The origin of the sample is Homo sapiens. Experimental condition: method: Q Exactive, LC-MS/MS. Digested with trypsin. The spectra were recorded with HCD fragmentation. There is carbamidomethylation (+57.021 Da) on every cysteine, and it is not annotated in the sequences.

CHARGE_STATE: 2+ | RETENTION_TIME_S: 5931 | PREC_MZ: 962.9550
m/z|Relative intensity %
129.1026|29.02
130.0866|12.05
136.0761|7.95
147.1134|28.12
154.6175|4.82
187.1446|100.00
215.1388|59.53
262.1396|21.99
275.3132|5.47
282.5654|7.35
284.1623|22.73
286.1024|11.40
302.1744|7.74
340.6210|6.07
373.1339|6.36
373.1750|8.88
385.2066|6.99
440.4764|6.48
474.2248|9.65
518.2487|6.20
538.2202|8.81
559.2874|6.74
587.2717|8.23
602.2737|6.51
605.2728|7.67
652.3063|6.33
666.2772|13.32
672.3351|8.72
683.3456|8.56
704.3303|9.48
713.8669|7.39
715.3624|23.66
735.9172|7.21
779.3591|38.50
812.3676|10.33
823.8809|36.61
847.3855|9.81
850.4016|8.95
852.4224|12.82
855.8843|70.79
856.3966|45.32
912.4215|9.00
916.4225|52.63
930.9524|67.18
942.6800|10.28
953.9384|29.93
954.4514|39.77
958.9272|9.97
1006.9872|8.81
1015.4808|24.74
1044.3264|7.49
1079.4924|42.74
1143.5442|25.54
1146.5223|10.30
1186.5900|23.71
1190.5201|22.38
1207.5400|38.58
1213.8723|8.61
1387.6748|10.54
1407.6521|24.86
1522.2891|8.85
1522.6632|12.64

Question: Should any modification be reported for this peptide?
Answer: Yes, it carries oxidation on M13.

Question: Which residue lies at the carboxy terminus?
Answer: That is lysine (K).

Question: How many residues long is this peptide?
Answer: Residues: 16.

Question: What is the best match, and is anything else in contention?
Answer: TLSTDSIQYHLQM[Oxidation]EDK (almost certain, 99%)

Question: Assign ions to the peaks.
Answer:
129.1026 y1-18
130.0866 y1-17
136.0761 Imm-Y
147.1134 y1
187.1446 a2
215.1388 b2
262.1396 y2
284.1623 b3-18
302.1744 b3
373.1750 y3-18
385.2066 b4-18
518.2487 b5
538.2202 y4
587.2717 b6-18
602.2737 y5-64
605.2728 b6
652.3063 y10-17(2+)
666.2772 y5
672.3351 y11-64(2+)
704.3303 y11(2+)
715.3624 y6-64
779.3591 y6
812.3676 y13(2+)
823.8809 b14-17(2+)
847.3855 y14-17(2+)
852.4224 y7-64
855.8843 y14(2+)
912.4215 y15(2+)
916.4225 y7
930.9524 precursor-64(2+)
953.9384 precursor-18(2+)
954.4514 precursor-17(2+)
1015.4808 y8-64
1079.4924 y8
1143.5442 y9-64
1146.5223 b10
1190.5201 y9-17
1207.5400 y9
1387.6748 b12
1407.6521 y11
1522.6632 y12

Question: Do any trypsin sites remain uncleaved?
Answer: None.

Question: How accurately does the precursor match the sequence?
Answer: Computed m/z 962.9515, giving +3.7 ppm error.

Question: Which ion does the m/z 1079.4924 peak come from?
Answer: The peak at m/z 1079.4924 belongs to y8, i.e. the last 8 residues (YHLQMEDK), charge 1+.

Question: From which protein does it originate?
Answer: Fibronectin type-III domain-containing protein 3A (FNDC3A, Q9Y2H6), residues 978 to 993.